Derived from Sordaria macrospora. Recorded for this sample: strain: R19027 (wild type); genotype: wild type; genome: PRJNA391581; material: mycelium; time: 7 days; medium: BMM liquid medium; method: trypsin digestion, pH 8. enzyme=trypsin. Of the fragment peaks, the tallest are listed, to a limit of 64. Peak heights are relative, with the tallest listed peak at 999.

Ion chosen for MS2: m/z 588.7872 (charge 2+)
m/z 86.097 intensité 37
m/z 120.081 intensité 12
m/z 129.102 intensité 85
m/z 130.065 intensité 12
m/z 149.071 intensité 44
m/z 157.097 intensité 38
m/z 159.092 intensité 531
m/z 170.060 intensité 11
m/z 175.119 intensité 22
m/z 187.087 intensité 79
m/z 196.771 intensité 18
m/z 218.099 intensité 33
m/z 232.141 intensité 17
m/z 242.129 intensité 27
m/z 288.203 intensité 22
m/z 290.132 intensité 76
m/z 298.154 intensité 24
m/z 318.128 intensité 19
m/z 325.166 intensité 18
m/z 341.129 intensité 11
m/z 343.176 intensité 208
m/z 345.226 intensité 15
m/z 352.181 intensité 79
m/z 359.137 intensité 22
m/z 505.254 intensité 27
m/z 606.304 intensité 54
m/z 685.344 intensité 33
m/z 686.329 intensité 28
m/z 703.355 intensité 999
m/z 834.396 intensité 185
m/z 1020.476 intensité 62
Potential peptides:
#1 GVWMPTC[+57.0215]IGR	99%
Formula: C51H81N15O13S2; Theoretical neutral mass: 1175.5580 Da; Matched intensity: 90%; Protein match: Inositol polyphosphate-related phosphatase domain-containing protein (SMACR_02726, A0A8S8ZZU0); Organism: Sordaria macrospora; Residues the ladder does not order: G1-V2
Peak assignments:
m/z 86.097 intensité 37 [L/I immonium]
m/z 120.081 intensité 12 [?]
m/z 129.102 intensité 85 [a2]
m/z 130.065 intensité 12 [?]
m/z 149.071 intensité 44 [?]
m/z 157.097 intensité 38 [b2]
m/z 159.092 intensité 531 [W immonium]
m/z 170.060 intensité 11 [?]
m/z 175.119 intensité 22 [y1]
m/z 187.087 intensité 79 [?]
m/z 196.771 intensité 18 [?]
m/z 218.099 intensité 33 [?]
m/z 232.141 intensité 17 [y2]
m/z 242.129 intensité 27 [?]
m/z 288.203 intensité 22 [?]
m/z 290.132 intensité 76 [int(WM-CO)]
m/z 298.154 intensité 24 [?]
m/z 318.128 intensité 19 [int(WM)]
m/z 325.166 intensité 18 [b3-H2O]
m/z 341.129 intensité 11 [int(PTC[+57.0215]-H2O)]
m/z 343.176 intensité 208 [b3]
m/z 345.226 intensité 15 [y3]
m/z 352.181 intensité 79 [y6(2+)]
m/z 359.137 intensité 22 [int(PTC[+57.0215])]
m/z 505.254 intensité 27 [y4]
m/z 606.304 intensité 54 [y5]
m/z 685.344 intensité 33 [y6-H2O]
m/z 686.329 intensité 28 [y6-NH3]
m/z 703.355 intensité 999 [y6]
m/z 834.396 intensité 185 [y7]
m/z 1020.476 intensité 62 [y8]